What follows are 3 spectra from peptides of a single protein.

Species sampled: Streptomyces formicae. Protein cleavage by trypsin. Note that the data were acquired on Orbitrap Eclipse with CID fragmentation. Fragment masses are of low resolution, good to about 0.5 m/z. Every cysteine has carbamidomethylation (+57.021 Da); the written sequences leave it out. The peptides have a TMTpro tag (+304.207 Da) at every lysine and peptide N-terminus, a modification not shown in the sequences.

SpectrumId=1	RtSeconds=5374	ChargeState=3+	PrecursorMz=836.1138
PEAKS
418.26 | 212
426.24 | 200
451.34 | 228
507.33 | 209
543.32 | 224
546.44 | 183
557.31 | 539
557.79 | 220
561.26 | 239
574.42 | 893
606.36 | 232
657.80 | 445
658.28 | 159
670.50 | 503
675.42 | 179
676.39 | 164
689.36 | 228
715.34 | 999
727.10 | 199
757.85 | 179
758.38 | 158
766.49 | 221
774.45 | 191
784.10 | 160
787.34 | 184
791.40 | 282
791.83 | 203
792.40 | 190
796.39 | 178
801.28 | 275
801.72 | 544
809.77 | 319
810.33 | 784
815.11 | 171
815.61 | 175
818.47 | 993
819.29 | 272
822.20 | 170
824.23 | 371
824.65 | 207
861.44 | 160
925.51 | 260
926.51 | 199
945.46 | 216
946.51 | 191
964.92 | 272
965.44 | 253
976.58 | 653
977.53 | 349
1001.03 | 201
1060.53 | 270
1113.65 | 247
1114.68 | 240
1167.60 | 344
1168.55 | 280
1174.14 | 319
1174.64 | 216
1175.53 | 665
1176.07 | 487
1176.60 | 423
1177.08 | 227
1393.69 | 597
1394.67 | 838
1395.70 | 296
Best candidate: VTAVVSDHPELETAFVGAFGR - 99%
Peak identities: y_5 507.33, b_8^2 557.31, y_6 606.36, b_10^2 670.50, b_4 675.42, b_11^2 727.10, b_5 774.45, b_12^2 791.40, y_8 824.23, b_6 861.44, y_9 925.51, b_7 976.58, b_7 13C 977.53, b_8 1113.65, y_11 1167.60, y_11 13C 1168.55, y_13 1393.69

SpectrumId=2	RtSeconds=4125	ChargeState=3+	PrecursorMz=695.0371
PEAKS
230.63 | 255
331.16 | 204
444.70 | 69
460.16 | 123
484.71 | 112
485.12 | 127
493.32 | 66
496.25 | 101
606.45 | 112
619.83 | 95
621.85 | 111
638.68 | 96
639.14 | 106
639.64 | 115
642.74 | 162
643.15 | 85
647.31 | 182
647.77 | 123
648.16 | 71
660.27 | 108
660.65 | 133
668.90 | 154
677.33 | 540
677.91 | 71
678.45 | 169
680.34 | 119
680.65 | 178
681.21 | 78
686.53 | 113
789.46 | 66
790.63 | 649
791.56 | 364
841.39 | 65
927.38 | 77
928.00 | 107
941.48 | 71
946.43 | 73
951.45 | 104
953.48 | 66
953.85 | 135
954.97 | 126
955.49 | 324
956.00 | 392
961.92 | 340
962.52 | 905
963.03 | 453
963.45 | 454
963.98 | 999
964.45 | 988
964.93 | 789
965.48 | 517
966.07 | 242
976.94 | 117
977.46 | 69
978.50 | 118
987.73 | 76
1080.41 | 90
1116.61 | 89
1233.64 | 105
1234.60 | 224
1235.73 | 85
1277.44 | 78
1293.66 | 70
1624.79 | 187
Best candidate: STLALPVEYTEDERR - 99%
Peak identities: y_3^2 230.63, y_2 331.16, y_3 460.16, y_7^2 or b_7-18^2 484.71, b_2 493.32, b_3 606.45, b_9^2 639.64, y_10^2 647.31, b_4 677.33, b_5 790.63, b_5 13C 791.56, y_7-17 951.45, b_14^2 955.49, y_8-17 1080.41, y_10 1293.66

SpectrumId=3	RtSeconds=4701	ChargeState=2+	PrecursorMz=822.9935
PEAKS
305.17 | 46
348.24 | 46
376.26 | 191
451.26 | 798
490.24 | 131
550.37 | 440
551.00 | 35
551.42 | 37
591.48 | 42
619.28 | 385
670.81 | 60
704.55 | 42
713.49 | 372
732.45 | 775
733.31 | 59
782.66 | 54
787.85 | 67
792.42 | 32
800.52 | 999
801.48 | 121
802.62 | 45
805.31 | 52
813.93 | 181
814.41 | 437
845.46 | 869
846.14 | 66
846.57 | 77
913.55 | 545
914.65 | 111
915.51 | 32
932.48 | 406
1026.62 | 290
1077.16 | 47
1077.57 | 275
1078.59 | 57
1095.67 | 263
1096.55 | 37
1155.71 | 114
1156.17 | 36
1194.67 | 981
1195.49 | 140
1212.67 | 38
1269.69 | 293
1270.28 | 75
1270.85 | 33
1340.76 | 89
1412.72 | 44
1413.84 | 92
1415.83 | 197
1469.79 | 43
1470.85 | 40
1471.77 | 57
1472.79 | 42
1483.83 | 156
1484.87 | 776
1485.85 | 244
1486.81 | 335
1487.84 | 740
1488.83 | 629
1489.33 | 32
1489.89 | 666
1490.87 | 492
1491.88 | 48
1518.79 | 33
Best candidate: ANELISYVK - 99%
Peak identities: a_1 348.24, b_1 376.26, y_1 451.26, b_2 490.24, y_2 550.37, b_3 619.28, y_3 713.49, b_4 732.45, b_4 13C 733.31, y_4 800.52, y_4 13C 801.48, precursor-18^2 814.41, b_5 845.46, y_5 913.55, y_5 13C 914.65, b_6 932.48, y_6 1026.62, b_7-18 1077.57, b_7 1095.67, b_7 13C 1096.55, y_7 1155.71, b_8 1194.67, b_8 13C 1195.49, y_8 1269.69

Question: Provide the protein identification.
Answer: Helicase-like (KY5_6034, A0A291QHH6).

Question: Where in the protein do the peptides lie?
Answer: STLALPVEYTEDERR (383-397), ANELISYVK (527-535), VTAVVSDHPELETAFVGAFGR (869-889).

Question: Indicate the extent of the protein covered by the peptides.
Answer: In residues: 45 of 1081, or 4%.